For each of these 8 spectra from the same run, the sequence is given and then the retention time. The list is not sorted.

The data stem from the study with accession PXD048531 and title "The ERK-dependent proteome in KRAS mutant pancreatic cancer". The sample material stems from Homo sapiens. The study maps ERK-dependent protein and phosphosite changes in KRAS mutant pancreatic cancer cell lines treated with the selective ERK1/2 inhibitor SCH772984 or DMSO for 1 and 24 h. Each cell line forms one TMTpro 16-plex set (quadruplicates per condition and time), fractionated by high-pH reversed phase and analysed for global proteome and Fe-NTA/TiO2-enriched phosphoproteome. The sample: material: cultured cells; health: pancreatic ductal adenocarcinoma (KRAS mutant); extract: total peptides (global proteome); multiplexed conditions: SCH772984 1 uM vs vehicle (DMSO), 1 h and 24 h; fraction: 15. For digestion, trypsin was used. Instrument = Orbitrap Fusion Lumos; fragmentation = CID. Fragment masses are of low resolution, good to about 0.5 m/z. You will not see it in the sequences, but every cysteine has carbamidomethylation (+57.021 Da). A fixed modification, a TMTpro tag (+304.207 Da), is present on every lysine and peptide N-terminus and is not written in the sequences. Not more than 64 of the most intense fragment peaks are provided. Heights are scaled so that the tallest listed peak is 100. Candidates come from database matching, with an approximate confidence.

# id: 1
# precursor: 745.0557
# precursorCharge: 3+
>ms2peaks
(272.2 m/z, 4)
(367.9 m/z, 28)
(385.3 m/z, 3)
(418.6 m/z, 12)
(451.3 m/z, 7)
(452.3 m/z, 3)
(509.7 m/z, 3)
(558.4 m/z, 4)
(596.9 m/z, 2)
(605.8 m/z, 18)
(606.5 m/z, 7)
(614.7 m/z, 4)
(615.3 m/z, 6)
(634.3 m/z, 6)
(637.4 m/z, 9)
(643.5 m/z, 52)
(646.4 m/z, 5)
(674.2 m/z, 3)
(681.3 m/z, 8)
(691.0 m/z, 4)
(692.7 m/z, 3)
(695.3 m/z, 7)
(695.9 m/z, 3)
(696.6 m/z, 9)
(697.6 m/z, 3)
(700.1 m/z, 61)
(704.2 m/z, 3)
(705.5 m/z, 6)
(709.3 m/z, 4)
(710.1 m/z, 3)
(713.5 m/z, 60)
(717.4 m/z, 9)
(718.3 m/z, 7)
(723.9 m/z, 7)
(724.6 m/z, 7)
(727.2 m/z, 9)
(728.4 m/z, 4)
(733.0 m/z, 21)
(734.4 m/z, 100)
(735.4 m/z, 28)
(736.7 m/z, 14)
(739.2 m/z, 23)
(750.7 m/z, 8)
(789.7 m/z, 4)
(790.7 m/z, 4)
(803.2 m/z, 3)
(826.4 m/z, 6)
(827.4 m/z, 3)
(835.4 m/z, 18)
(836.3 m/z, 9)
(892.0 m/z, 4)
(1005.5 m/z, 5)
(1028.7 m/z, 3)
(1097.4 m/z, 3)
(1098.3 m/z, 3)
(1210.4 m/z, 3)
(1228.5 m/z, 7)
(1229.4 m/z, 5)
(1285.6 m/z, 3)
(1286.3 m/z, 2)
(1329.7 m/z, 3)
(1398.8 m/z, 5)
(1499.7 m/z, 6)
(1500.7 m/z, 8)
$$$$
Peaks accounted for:
* 367.9 = y(4)++
* 418.6 = y(5)++
* 451.3 = y(1)
* 452.3 = y(1) M+1
* 558.4 = b(8)++
* 605.8 = b(9)-H2O++
* 634.3 = b(10)-H2O++
* 637.4 = y(3)
* 643.5 = b(10)++
* 700.1 = b(11)++
* 717.4 = y(4)-NH3
* 734.4 = y(4)
* 735.4 = y(4) M+1
* 739.2 = p-H2O+++
* 826.4 = b(5)
* 835.4 = y(5)
* 836.3 = y(5) M+1
* 892.0 = b(15)++
* 1005.5 = y(7)
* 1097.4 = b(8)-H2O
* 1228.5 = b(9)
* 1229.4 = b(9) M+1
* 1285.6 = b(10)
* 1398.8 = b(11)
* 1499.7 = b(12)
Possible identities:
1. GM(+15.99)TSESDSIGLTPGEK, 0.99
tR = 56.5 min

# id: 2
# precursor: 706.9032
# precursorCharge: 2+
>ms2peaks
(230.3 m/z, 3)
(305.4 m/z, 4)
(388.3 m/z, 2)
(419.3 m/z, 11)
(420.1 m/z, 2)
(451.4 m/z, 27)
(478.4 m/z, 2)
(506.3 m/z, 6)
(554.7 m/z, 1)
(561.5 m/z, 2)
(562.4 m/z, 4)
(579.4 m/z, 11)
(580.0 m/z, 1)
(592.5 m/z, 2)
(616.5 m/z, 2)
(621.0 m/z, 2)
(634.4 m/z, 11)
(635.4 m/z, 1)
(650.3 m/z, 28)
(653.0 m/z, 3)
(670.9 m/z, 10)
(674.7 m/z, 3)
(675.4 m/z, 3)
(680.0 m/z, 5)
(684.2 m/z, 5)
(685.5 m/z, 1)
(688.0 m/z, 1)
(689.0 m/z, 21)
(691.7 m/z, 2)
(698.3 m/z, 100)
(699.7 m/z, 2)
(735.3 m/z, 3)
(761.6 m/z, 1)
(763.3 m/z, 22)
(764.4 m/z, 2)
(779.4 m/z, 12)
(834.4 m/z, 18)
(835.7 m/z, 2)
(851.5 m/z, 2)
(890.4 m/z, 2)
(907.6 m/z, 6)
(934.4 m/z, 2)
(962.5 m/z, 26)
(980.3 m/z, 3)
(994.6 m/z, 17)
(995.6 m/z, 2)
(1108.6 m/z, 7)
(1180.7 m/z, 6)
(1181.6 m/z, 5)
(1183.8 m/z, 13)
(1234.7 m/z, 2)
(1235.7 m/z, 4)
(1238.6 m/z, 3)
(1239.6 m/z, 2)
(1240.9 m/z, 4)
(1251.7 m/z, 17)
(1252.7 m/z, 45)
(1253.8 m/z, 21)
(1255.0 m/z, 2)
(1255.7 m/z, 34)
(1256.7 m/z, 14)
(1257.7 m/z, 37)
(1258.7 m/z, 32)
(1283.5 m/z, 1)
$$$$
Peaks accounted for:
* 419.3 = b(1)
* 451.4 = y(1)
* 478.4 = a(2)
* 506.3 = b(2)
* 561.5 = y(2)-H2O
* 562.4 = y(2)-NH3
* 579.4 = y(2)
* 616.5 = b(3)-H2O
* 634.4 = b(3)
* 635.4 = b(3) M+1
* 650.3 = y(3)
* 698.3 = p-H2O++
* 763.3 = b(4)
* 764.4 = b(4) M+1
* 779.4 = y(4)
* 834.4 = b(5)
* 890.4 = y(5)-NH3
* 907.6 = y(5)
* 962.5 = b(6)
* 994.6 = y(6)
* 995.6 = y(6) M+1
Possible identities:
1. NSQEAQK, 0.99
tR = 15.3 min

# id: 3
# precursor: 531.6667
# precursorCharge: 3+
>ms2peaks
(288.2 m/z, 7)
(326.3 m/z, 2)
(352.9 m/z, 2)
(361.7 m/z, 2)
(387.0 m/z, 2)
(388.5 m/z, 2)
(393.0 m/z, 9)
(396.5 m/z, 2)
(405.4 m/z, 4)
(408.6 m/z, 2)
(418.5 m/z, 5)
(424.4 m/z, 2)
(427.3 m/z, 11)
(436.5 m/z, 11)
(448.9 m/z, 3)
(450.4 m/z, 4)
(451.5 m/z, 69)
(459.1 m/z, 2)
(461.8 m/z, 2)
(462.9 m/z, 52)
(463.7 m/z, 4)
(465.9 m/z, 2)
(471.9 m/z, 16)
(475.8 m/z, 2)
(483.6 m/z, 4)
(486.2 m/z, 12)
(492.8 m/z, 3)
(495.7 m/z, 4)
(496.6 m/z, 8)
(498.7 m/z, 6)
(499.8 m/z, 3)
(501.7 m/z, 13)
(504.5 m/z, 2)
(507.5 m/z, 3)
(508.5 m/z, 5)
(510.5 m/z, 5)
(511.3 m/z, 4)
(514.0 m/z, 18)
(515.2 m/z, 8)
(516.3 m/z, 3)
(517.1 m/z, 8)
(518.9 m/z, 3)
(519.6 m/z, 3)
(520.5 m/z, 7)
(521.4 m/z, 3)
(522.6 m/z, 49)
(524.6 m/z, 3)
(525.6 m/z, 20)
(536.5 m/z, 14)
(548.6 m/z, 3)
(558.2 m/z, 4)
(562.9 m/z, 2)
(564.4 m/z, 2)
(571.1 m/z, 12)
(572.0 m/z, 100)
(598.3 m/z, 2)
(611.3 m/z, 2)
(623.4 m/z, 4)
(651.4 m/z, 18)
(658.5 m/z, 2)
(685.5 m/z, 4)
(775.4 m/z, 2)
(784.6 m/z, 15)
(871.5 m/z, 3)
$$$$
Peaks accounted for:
* 393.0 = b(5)++
* 405.4 = y(5)++
* 427.3 = b(6)-H2O++
* 436.5 = b(6)++
* 451.5 = y(1)
* 462.9 = b(7)-H2O++
* 471.9 = b(7)++
* 522.6 = y(2)
* 536.5 = b(8)++
* 572.0 = b(9)++
* 651.4 = y(3)
* 685.5 = b(4)
* 784.6 = b(5)
Possible identities:
1. GLPLVSAEAK, 0.99
tR = 72.7 min

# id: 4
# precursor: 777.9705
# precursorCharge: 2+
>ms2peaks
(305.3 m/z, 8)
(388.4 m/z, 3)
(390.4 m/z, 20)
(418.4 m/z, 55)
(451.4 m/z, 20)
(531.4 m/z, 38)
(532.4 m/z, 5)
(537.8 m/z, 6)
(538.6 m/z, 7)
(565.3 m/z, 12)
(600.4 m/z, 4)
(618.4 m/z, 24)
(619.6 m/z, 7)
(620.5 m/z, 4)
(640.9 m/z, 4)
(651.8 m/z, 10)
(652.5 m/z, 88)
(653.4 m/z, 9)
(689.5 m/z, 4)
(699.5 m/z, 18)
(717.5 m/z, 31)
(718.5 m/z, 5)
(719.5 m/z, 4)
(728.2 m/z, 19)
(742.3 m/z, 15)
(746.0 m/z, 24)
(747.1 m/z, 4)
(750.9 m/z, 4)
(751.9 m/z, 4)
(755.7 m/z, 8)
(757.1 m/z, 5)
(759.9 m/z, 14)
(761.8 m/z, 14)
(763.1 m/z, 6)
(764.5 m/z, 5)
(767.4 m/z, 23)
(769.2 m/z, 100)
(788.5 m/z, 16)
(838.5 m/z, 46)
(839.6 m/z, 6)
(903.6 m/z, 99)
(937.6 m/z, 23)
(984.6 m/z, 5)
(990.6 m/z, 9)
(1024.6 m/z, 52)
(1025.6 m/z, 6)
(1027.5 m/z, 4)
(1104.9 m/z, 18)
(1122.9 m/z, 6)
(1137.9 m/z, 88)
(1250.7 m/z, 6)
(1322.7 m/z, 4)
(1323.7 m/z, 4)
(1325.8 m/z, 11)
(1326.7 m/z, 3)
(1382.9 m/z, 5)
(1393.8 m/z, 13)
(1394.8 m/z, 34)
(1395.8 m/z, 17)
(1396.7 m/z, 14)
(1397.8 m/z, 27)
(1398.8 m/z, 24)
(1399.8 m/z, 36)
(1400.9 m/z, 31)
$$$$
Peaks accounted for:
* 390.4 = a(1)
* 418.4 = b(1)
* 451.4 = y(1)
* 531.4 = b(2)
* 532.4 = b(2) M+1
* 565.3 = y(2)
* 600.4 = b(3)-H2O
* 618.4 = b(3)
* 619.6 = b(3) M+1
* 652.5 = y(3)
* 653.4 = y(3) M+1
* 689.5 = a(4)
* 699.5 = b(4)-H2O
* 717.5 = b(4)
* 718.5 = b(4) M+1
* 767.4 = y(4)
* 769.2 = p-H2O++
* 788.5 = b(5)
* 838.5 = y(5)
* 839.6 = y(5) M+1
* 903.6 = b(6)
* 937.6 = y(6)
* 990.6 = b(7)
* 1024.6 = y(7)
* 1025.6 = y(7) M+1
* 1137.9 = y(8)
Possible identities:
1. ILSVADSNK, 0.99
tR = 65.5 min

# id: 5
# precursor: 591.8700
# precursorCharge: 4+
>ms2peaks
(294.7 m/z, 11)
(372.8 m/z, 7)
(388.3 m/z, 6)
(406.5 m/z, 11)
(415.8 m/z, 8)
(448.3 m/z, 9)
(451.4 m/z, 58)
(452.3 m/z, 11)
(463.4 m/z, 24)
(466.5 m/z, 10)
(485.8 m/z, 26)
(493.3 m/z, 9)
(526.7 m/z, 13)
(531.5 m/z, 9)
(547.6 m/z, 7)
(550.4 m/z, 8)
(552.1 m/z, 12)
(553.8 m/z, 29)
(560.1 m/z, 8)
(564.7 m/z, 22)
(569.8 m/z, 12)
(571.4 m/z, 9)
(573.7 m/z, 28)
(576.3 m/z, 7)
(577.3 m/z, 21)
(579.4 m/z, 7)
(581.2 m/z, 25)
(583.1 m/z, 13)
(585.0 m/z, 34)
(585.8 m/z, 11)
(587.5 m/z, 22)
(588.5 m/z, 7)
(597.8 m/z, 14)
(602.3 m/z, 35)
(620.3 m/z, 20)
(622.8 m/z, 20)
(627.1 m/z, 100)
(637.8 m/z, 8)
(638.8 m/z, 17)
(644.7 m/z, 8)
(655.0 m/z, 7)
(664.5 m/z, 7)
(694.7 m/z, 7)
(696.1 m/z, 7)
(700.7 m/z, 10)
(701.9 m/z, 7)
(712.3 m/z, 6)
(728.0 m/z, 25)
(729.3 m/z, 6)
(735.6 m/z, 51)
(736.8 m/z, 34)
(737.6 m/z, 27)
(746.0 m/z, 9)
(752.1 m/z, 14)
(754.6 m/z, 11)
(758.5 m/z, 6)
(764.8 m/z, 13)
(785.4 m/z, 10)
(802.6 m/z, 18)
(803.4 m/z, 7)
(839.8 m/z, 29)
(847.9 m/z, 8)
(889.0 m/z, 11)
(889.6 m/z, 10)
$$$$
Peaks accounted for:
* 372.8 = y(4)++
* 448.3 = b(3)++
* 451.4 = y(1)
* 452.3 = y(1) M+1
* 463.4 = b(2)
* 571.4 = y(2)-NH3
* 587.5 = p-H2O++++
* 602.3 = b(6)++
* 735.6 = y(11)++
* 754.6 = b(9)++
* 839.8 = b(11)++
* 889.0 = b(12)++
Possible identities:
1. TGKPLPFGTLGVHK, 0.99
tR = 79.3 min

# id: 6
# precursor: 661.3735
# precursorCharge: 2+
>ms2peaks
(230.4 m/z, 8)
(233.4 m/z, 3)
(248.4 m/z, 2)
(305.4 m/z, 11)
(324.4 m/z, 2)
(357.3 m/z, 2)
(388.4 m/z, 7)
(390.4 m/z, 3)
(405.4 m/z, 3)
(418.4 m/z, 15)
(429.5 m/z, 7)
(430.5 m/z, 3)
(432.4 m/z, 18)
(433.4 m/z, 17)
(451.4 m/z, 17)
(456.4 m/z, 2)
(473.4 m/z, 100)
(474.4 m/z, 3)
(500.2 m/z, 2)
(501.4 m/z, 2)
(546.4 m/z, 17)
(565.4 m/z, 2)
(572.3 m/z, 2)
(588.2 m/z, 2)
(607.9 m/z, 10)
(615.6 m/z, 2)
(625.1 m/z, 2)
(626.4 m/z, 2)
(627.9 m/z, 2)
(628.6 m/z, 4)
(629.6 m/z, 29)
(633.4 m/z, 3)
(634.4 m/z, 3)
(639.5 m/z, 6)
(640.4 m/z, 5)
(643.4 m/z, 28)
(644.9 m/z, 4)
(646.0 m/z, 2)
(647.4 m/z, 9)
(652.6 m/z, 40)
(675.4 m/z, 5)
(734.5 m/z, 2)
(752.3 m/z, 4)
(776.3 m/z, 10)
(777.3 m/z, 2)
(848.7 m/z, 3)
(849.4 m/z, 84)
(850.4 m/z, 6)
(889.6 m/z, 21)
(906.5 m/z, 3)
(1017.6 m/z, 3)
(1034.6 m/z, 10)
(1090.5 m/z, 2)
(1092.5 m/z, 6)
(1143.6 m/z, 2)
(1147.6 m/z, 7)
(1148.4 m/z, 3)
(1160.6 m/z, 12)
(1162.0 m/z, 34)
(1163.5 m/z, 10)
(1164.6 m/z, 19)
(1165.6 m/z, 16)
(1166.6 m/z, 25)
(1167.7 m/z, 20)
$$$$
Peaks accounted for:
* 405.4 = a(1)
* 473.4 = y(4)
* 474.4 = y(4) M+1
* 546.4 = b(2)
* 629.6 = b(3)-H2O
* 647.4 = b(3)
* 652.6 = p-H2O++
* 675.4 = y(6)
* 734.5 = b(4)
* 776.3 = y(7)
* 777.3 = y(7) M+1
* 849.4 = b(5)
* 850.4 = b(5) M+1
* 889.6 = y(8)
* 906.5 = b(6)
* 1017.6 = b(7)-NH3
* 1034.6 = b(7)
* 1147.6 = b(8)
* 1148.4 = b(8) M+1
Possible identities:
1. QLTSDGQLR, 0.99
tR = 33.0 min

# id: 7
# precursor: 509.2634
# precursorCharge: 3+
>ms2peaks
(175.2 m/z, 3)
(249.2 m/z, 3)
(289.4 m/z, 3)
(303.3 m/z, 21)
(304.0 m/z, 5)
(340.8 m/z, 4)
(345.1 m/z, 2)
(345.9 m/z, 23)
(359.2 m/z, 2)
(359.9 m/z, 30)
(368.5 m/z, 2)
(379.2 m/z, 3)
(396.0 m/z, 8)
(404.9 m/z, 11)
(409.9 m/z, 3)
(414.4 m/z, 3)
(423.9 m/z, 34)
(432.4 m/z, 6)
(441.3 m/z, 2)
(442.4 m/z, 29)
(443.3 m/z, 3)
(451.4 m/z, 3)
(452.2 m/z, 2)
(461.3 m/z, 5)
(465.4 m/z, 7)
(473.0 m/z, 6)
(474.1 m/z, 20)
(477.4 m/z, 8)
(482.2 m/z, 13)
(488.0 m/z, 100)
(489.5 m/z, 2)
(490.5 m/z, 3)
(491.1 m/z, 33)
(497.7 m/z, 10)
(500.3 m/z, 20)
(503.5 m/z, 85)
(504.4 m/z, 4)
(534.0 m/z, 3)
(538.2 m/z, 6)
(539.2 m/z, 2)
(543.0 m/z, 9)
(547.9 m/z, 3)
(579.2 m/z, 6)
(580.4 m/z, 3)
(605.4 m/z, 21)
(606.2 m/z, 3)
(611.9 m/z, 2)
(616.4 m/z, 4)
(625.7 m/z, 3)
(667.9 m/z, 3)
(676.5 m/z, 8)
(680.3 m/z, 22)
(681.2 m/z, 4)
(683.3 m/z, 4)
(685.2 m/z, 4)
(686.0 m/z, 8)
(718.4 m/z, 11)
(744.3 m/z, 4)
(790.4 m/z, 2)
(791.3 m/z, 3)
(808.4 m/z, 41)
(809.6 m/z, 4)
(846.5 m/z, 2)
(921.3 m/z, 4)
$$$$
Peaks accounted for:
* 175.2 = y(1)
* 303.3 = b(2)++
* 340.8 = y(5)++
* 359.9 = b(3)++
* 404.9 = y(6)++
* 423.9 = b(4)++
* 442.4 = b(1)
* 443.3 = b(1) M+1
* 461.3 = y(7)++
* 474.1 = b(5)++
* 503.5 = p-H2O+++
* 543.0 = y(8)++
* 547.9 = b(6)++
* 579.2 = y(4)
* 580.4 = y(4) M+1
* 605.4 = b(2)
* 606.2 = b(2) M+1
* 611.9 = b(7)++
* 676.5 = b(8)++
* 680.3 = y(5)
* 681.2 = y(5) M+1
* 718.4 = b(3)
* 790.4 = y(6)-H2O
* 808.4 = y(6)
* 809.6 = y(6) M+1
* 846.5 = b(4)
Possible identities:
1. HYIQTM(+15.99)QER, 0.99
tR = 15.3 min

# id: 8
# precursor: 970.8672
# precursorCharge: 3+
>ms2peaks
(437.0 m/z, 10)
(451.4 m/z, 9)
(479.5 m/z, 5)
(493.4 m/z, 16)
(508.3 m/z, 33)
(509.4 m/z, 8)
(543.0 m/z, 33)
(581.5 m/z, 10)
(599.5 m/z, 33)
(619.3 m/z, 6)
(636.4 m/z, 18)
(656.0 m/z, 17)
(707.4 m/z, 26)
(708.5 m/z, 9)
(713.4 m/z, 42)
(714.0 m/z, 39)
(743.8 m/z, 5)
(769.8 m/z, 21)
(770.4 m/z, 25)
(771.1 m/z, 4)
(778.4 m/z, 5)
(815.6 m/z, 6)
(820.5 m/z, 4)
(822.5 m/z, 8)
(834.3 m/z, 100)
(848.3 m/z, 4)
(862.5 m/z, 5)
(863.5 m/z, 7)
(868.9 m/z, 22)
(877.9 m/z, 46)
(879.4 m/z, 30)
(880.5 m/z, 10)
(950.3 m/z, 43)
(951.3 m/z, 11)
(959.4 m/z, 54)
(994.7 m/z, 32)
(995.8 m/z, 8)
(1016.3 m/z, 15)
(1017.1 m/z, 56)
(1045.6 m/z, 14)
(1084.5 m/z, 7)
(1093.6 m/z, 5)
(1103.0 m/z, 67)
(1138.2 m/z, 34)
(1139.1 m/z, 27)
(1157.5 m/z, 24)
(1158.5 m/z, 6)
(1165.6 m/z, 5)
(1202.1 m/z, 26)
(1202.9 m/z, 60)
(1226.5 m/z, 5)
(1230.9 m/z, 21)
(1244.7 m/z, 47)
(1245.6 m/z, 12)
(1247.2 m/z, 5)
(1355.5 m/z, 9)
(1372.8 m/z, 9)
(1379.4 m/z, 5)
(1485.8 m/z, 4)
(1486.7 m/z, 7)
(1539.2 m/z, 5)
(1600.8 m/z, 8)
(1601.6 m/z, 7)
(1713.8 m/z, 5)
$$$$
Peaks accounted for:
* 437.0 = b(5)++
* 451.4 = y(1)
* 493.4 = b(6)++
* 508.3 = y(2)
* 509.4 = y(2) M+1
* 543.0 = b(7)++
* 581.5 = b(2)
* 599.5 = b(8)++
* 619.3 = y(3)-NH3
* 636.4 = y(3)
* 656.0 = b(9)++
* 707.4 = y(4)
* 708.5 = y(4) M+1
* 713.4 = b(10)++
* 743.8 = y(11)++
* 770.4 = b(11)++
* 815.6 = b(4)
* 822.5 = y(5)
* 834.3 = b(12)++
* 862.5 = y(6)-NH3
* 868.9 = b(13)-H2O++ or b(13)-NH3++
* 877.9 = b(13)++
* 879.4 = y(6)
* 880.5 = y(6) M+1
* 950.3 = b(14)-H2O++
* 959.4 = b(14)++
* 994.7 = y(7)
* 995.8 = y(7) M+1
* 1016.3 = b(15)++
* 1084.5 = b(7)
* 1093.6 = b(17)-H2O++
* 1103.0 = b(17)++
* 1138.2 = b(18)++
* 1157.5 = y(8)
* 1158.5 = y(8) M+1
* 1165.6 = y(19)++
* 1202.1 = b(19)++
* 1226.5 = y(9)-H2O
* 1230.9 = b(20)++
* 1244.7 = y(9)
* 1245.6 = y(9) M+1
* 1247.2 = y(20)++
* 1355.5 = y(10)-NH3
* 1372.8 = y(10)
* 1485.8 = y(11)
* 1600.8 = y(12)
* 1601.6 = y(12) M+1
* 1713.8 = y(13)
Possible identities:
1. IYPHGLVLLDLQSYDGDAQGK, 0.99
tR = 105.5 min